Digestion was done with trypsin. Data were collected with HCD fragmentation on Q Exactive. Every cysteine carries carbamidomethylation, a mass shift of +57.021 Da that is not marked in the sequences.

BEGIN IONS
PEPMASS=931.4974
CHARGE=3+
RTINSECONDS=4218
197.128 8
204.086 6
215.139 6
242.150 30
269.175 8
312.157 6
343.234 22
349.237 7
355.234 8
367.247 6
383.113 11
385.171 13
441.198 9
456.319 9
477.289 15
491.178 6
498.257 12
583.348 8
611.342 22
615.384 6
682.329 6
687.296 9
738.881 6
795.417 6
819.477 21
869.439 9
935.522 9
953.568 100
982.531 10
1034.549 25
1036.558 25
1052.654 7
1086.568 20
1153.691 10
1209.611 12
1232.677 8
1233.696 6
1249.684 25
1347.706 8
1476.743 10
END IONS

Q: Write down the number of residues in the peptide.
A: 25 amino acid residues.

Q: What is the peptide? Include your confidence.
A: IQIWGSHITPVDEYTVPTGEILPVK (firm, 99%)

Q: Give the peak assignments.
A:
y3: 343.234
y4: 456.319
y9: 953.568
y9²⁺: 477.289
y11: 1153.691
b2: 242.150
b3: 355.234
b9: 1036.558
b11: 1232.677
b12: 1347.706
b13: 1476.743
b13²⁺: 738.881
int. PV: 197.128
int. IT: 215.139
int. PVD: 312.157
int. PTGE: 385.171
int. PVDE: 441.198
int. PTGEI: 498.257
int. PTGEIL: 611.342

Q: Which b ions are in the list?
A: b2, b3, b9, b11, b12 and b13.

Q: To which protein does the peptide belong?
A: (thale cress) hypothetical protein (AT9943_LOCUS11343, A0A7G2EMF1, Arabidopsis thaliana), residues 192 to 216; the same sequence is also encoded elsewhere (other genes: 2).